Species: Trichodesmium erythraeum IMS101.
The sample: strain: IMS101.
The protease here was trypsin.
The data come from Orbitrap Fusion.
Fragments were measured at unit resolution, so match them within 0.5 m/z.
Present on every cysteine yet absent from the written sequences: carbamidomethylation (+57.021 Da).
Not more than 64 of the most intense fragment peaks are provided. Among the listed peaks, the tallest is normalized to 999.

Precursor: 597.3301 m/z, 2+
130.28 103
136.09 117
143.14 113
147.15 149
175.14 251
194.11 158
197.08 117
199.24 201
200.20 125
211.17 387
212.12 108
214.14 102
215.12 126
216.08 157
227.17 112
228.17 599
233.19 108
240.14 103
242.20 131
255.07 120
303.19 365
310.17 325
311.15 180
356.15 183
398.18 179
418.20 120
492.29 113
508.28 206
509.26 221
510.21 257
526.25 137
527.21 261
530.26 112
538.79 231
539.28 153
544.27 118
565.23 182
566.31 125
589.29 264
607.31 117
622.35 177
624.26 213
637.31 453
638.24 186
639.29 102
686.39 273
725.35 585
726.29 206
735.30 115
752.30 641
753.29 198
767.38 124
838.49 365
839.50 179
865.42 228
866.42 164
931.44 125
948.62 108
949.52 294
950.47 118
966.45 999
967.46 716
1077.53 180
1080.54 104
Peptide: VQQLTNSIYK
How sure: 99%
Modified residues: none | Calculated mass: 1192.6452 Da | Share of listed intensity explained: 40% | From protein: Uncharacterized protein (Tery_3476, Q10YV8) | Position in protein: 70-79 | Neutral mass: 1192.646 Da | Order not fixed by the main ion series: V1-Q2, S7-I8
What each peak is: 136.09 is Y immonium | 147.15 is y1+ | 211.17 is b2-NH3+ | 228.17 is b2+ | 310.17 is y2+ | 356.15 is b3+ | 492.29 is y4-H2O+ | 510.21 is y4+ | 607.31 is y5-NH3+ | 624.26 is y5+ | 725.35 is y6+ | 726.29 is y6+ M+1 | 838.49 is y7+ | 839.50 is y7+ M+1 | 966.45 is y8+ | 967.46 is y8+ M+1 | 1077.53 is y9-NH3+